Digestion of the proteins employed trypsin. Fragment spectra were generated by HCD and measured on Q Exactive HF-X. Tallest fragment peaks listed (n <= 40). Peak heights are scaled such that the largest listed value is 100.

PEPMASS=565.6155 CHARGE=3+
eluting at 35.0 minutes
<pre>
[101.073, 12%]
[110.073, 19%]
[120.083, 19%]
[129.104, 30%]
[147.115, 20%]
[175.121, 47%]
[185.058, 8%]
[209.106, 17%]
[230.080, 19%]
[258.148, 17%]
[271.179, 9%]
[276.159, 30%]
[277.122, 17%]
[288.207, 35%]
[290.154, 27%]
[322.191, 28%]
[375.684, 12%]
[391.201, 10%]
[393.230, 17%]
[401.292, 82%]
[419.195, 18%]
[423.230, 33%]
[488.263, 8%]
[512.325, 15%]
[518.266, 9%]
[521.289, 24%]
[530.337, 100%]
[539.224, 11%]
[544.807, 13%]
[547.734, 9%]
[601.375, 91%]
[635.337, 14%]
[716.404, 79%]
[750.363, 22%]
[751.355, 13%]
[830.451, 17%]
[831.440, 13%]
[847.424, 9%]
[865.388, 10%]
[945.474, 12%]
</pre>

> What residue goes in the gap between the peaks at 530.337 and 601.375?
Between the peaks lies a gap of 71.038, matching alanine (A), for which the residue mass is 71.037.

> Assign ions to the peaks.
y1 at 175.121, y2 at 288.207, y3 at 401.292, y4 at 530.337, y5 at 601.375, y6 at 716.404, y7 at 830.451, y8 at 945.474, b3 at 322.191, b4 at 393.230, b5 at 521.289, b6 at 635.337, b7 at 750.363, b7++ at 375.684, b8 at 865.388, b10++ at 547.734, y2-NH3 at 271.179, y4-H2O at 512.325, b10-NH3++ at 539.224, AH internal at 209.106, ND internal at 230.080, immonium Q at 101.073, immonium H at 110.073

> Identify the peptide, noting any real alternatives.
IAHAQNDN(deam)NDAELLR
Match confidence: 90%
Alternative assignments: IAHAQNDNN(deam)DAELLR (10%)

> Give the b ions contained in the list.
b3, b4, b5, b6, b7, b8 and b10.